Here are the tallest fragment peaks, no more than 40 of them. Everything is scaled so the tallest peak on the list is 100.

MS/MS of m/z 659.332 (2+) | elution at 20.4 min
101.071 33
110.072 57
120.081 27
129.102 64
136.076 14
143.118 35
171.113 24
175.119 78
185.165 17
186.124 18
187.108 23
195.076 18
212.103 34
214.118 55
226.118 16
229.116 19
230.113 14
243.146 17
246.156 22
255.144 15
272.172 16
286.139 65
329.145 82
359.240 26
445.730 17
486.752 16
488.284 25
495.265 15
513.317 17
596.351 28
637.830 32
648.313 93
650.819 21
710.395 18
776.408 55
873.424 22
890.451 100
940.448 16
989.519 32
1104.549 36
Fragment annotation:
175.12 → y_1
246.16 → y_2
359.24 → y_3
488.28 → y_4
648.31 → y_5
776.41 → y_6
890.45 → y_7
445.73 → y_7²⁺
989.52 → y_8
495.27 → y_8²⁺
1104.55 → y_9
214.12 → b_2
329.15 → b_3
873.42 → y_7-NH3
486.75 → y_8-NH3²⁺
186.12 → a_2
650.82 → parent-NH3²⁺
243.15 → internal NK
Likeliest peptide: [+43.0058]-GLDVNKC[+57.0215]EIAR
Match confidence: 99%
Molecular formula: C53H92N18O19S
Theoretical neutral mass: 1316.6507 Da
Bond coverage: 9 of 10
Protein match: Coronin-1C (CORO1C, Q9ULV4)
Location: 324-334
Observed mass: 1316.649 Da

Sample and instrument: The sample was taken from Homo sapiens. Cleavage enzyme: trypsin. Fragmented by HCD.